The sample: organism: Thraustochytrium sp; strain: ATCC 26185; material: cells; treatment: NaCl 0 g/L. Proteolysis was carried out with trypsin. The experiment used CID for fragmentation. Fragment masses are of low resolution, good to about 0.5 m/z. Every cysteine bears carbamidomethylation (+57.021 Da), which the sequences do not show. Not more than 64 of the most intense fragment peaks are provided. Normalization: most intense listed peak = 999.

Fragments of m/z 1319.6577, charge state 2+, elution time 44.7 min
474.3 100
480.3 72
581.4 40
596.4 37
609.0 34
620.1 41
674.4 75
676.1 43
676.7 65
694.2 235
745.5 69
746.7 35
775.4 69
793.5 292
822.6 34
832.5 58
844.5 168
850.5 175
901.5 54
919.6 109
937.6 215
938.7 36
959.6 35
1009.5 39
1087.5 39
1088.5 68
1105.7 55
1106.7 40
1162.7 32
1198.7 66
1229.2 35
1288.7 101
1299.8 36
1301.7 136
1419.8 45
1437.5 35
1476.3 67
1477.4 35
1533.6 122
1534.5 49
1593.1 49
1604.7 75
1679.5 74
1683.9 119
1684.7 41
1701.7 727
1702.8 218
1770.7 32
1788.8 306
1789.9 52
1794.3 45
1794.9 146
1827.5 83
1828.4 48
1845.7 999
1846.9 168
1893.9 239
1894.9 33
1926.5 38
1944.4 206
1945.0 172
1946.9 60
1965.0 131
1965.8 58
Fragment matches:
474.3: y4
674.4: y6
745.5: y7
844.5: y8
959.6: y9
1088.5: y10
1288.7: y12
1533.6: y15
1604.7: y16
1701.7: y17
1788.8: y18
1845.7: y19
1945.0: y20
480.3: b5
581.4: b6
694.2: b7
793.5: b8
850.5: b9
937.6: b10
1105.7: b12
1162.7: b13
1794.9: b19
1893.9: b20
1965.0: b21
1683.9: y17-H2O
1770.7: y18-H2O
775.4: b8-H2O
832.5: b9-H2O
919.6: b10-H2O
1087.5: b12-H2O
1946.9: b21-H2O
822.6: a9
938.7: b10 M+1
1106.7: b12 M+1
1534.5: y15 M+1
1702.8: y17 M+1
1789.9: y18 M+1
1846.9: y19 M+1
1894.9: b20 M+1
1965.8: b21 M+1
Putative peptide: SHVGVTLVGSPAGGMSIEDVAAETPEK (confidence 0.99)
Modifications: none; Theoretical neutral mass: 2637.2956 Da; Explained intensity: 81%; Bond coverage: 16 of 26; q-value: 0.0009; Observed mass: 2637.301 Da; Stretches of unproven order: S1-V5, G14-M15, S16-I17, A22-E23, T24-K27